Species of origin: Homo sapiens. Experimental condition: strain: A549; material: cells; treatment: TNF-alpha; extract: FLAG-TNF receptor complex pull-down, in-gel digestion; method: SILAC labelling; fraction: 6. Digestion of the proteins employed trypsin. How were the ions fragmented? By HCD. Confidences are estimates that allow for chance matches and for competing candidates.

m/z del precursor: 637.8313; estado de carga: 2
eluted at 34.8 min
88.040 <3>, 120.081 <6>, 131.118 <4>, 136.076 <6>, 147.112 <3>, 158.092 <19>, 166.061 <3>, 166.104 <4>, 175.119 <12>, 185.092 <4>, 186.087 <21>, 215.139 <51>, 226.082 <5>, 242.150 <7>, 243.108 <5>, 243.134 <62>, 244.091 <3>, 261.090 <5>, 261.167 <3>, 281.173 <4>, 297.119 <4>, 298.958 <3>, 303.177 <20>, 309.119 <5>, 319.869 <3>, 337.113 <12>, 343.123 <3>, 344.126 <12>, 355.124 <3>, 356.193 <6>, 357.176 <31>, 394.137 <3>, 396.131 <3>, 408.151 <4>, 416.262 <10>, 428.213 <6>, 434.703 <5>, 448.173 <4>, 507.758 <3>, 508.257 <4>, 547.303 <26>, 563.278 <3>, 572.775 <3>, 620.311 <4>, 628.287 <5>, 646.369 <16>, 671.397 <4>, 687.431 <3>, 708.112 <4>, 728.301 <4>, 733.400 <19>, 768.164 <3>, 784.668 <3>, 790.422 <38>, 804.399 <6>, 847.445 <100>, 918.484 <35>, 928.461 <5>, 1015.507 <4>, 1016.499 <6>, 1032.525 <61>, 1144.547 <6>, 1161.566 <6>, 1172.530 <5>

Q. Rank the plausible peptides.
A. IQ[Deamidated]NAGGSVMIQR
Confidence in the match: 99%

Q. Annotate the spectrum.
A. y1+ at 175.119, y2+ at 303.177, y3+ at 416.262, y4+ at 547.303, y5+ at 646.369, y6+ at 733.400, y7+ at 790.422, y8+ at 847.445, y9+ at 918.484, y10+ at 1032.525, y11+ at 1161.566, b2+ at 243.134, b3+ at 357.176, b4+ at 428.213, y1-NH3+ at 158.092, y10-NH3+ at 1015.507, y10-H2O++ at 507.758, y10-NH3++ at 508.257, y11-NH3+ at 1144.547, y11-NH3++ at 572.775, a2+ at 215.139, internal NA at 186.087, internal IQ at 242.150, internal NAG at 243.108, internal Q[Deamidated]N at 244.091

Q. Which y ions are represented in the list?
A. y1, y2, y3, y4, y5, y6, y7, y8, y9, y10 and y11.

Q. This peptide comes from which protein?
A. Protein phosphatase 1A (PPM1A, P35813), residues 175 to 186 (not unique: other genes encoding it, 1).